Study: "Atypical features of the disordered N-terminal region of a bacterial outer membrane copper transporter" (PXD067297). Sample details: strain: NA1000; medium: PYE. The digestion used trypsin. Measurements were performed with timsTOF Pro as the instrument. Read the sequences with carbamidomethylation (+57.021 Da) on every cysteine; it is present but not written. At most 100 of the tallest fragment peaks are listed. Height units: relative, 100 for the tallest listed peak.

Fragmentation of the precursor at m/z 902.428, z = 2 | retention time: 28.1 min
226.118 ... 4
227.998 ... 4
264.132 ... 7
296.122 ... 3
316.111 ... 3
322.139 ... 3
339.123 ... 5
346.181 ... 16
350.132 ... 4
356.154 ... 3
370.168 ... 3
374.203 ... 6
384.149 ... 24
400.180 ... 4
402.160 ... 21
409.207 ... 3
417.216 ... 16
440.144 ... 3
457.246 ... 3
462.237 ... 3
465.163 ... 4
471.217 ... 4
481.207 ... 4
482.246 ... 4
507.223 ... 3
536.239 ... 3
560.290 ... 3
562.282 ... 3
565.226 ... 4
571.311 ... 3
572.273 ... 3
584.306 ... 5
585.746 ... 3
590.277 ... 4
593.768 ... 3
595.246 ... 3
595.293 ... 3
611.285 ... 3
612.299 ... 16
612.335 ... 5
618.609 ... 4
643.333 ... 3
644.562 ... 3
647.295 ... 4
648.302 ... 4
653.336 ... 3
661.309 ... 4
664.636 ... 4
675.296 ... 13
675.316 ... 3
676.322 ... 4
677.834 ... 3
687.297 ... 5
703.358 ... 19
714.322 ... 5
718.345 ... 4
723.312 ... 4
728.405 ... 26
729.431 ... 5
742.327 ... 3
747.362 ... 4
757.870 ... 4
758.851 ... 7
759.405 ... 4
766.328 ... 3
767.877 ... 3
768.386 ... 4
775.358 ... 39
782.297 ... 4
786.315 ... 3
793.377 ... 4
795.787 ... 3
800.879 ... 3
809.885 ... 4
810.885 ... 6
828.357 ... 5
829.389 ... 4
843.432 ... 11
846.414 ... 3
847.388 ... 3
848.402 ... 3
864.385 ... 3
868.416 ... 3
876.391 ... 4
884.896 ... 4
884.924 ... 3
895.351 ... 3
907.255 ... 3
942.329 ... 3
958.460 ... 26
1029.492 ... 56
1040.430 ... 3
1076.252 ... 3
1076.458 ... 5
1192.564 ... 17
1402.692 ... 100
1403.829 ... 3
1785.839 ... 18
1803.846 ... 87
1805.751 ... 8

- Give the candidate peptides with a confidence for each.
  #1 ANSEPLYADDPTLAGNR [very strong, 99%]

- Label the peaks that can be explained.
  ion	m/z
y13+	1402.692
parent+	1803.846
y10+	1029.492
b7+	775.358
y7+	728.405
y9+	958.460
b4-H2O+	384.149
b4+	402.160
y11+	1192.564
y3+	346.181
y4+	417.216
b6+	612.299
int(PLYADD)	675.296
y8+	843.432
b10+	1076.458
a6+	584.306
y9-NH3++	471.217
y14-NH3++	757.870
a7+	747.362
int(YADD)	465.163
b8-NH3+	829.389
y15++	809.885
int(YAD)	350.132
b5-H2O+	481.207
y12++	653.336
b8+	846.414
y15-H2O++	800.879

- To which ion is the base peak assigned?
  The peak at m/z 1402.692 is assigned to y13+, which represents the last 13 residues (PLYADDPTLAGNR), charge 1+.

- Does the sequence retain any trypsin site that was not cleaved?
  None were missed.

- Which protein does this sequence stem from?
  Chemotaxis motB protein (CCNA_01644, A0A0H3C8L1), residues 265 to 281.